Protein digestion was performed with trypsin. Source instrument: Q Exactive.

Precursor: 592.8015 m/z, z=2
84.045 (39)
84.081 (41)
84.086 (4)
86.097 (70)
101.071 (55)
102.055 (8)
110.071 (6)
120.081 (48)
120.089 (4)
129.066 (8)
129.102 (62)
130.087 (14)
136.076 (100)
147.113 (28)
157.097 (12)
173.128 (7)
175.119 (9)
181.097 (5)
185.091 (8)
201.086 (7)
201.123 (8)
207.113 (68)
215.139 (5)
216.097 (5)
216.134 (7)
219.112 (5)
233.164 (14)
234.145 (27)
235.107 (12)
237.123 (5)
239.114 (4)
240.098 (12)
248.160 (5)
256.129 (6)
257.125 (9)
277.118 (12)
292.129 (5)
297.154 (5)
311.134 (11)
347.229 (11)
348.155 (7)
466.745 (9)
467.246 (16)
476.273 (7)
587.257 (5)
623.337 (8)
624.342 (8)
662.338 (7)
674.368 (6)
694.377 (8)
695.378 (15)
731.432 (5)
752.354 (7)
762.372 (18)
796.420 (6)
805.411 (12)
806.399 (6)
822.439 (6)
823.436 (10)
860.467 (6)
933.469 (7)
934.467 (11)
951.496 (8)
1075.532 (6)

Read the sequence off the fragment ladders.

For the precursor at m/z 592.8015 in charge state 2+, the neutral mass is 1183.588 Da.

The y-ion series, read from the C-terminus, with a start of 19.018 (water plus a proton):
y1 147.113: +128.095 = K
y2 234.145: +87.032 = S
y3 347.229: +113.084 = L/I
y4 476.273: +129.044 = E
y5 623.337: +147.064 = F
y6 694.377: +71.040 = A
y7 822.439: +128.062 = Q
Step from the final y ion to the whole peptide (MH+): 362.16 = a stretch that the mass alone does not identify

Partial sequence: {362.16}QAFELSK. I and L are not distinguished.

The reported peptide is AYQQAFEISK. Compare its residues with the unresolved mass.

AYQ accounts for the 362.16 gap (calc. 362.159).
The peptide's calculated mass is 1183.587 Da.

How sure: 99%
Interpreted peaks: 136.076 Y immonium, 86.097 L/I immonium, 207.113 a2, 129.102 y1-H2O, 101.071 Q immonium, 120.081 F immonium, 84.081 K-NH3 immonium, 84.045 E-H2O immonium, 147.113 y1, 234.145 y2, 130.087 y1-NH3, 277.118 FE internal, 235.107 b2, 805.411 y7-NH3, 347.229 y3, 257.125 QQ internal, 466.745 y8-H2O++, 201.123 IS internal, 102.055 E immonium, 694.377 y6, 623.337 y5, 173.128 IS-CO internal, 933.469 y8-NH3, 476.273 y4, 216.134 y2-H2O, 348.155 AFE internal, 822.439 y7, 219.112 AF internal, 292.129 YQ internal